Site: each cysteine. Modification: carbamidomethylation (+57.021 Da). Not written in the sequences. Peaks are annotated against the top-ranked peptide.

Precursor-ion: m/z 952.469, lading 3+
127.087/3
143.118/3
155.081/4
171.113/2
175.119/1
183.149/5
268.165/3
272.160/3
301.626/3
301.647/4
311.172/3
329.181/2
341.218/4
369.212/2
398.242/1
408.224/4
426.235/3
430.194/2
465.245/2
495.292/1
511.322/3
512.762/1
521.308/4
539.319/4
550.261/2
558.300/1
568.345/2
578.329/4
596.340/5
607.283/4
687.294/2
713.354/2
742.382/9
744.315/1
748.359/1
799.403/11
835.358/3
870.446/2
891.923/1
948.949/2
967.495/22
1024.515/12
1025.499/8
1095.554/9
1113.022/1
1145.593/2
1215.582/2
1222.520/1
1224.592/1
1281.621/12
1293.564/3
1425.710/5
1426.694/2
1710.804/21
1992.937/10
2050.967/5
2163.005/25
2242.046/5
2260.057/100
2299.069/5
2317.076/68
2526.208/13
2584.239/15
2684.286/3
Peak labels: none
Proposed sequence: unassigned
Measured neutral mass: 2854.385 Da

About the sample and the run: The specimen is from Xenopus laevis. Conditions of this sample: material: calvaria bone (frontoparietal); time: stage NF60 (metamorphic tadpole). The enzyme used for digestion was trypsin. The spectra were recorded on Q Exactive HF-X. Processing: isotope clusters collapsed and converted to charge 1; other peaks left as measured.